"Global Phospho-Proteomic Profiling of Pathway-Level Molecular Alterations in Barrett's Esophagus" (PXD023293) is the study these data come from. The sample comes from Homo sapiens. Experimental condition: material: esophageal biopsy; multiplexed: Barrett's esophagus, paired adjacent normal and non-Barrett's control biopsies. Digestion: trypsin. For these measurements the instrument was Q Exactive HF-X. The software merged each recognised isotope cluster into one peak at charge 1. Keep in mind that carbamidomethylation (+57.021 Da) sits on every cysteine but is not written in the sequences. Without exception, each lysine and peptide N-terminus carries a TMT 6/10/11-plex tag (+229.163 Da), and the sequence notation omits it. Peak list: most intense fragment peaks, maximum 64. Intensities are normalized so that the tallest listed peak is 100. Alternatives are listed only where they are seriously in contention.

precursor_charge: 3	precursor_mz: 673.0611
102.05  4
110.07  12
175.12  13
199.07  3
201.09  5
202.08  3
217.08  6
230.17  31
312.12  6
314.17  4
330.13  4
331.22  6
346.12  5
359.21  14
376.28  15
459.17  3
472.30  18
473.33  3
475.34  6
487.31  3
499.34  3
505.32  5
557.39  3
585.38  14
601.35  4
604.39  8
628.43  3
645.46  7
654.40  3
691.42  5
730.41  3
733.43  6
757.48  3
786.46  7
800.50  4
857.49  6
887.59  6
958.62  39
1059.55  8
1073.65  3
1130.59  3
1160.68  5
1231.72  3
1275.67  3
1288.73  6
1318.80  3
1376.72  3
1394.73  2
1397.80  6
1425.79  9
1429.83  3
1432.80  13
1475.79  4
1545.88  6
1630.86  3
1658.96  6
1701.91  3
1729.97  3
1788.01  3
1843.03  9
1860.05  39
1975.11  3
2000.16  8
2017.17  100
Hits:
#1 ELISNASDALEKLR (0.99)
Molecular formula: C82[13C]8H155N21[15N]2O28
Error: -0.3 ppm
Share of listed intensity explained: 60%
Bonds covered: 11 of 13
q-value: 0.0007
Protein match: Heat shock protein 75 kDa, mitochondrial (TRAP1, Q12931)
Species: Homo sapiens
Neutral mass: 2016.161 Da
Order taken from the database: S4-N5, L10-E11
Fragment annotation: 102.05: E immonium, 175.12: y(1), 230.17: intact tag, 314.17: int(ALE), 331.22: a(1), 359.21: b(1), 472.30: b(2), 557.39: a(3), 585.38: b(3), 628.43: y(3)-NH3, 645.46: y(3), 654.40: b(4)-H2O, 757.48: y(4)-NH3, 786.46: b(5), 857.49: b(6), 887.59: y(5), 958.62: y(6), 1059.55: b(8), 1073.65: y(7), 1130.59: b(9), 1160.68: y(8), 1231.72: y(9), 1432.80: y(11), 1545.88: y(12), 1658.96: y(13), 1729.97: b(12), 2017.17: parent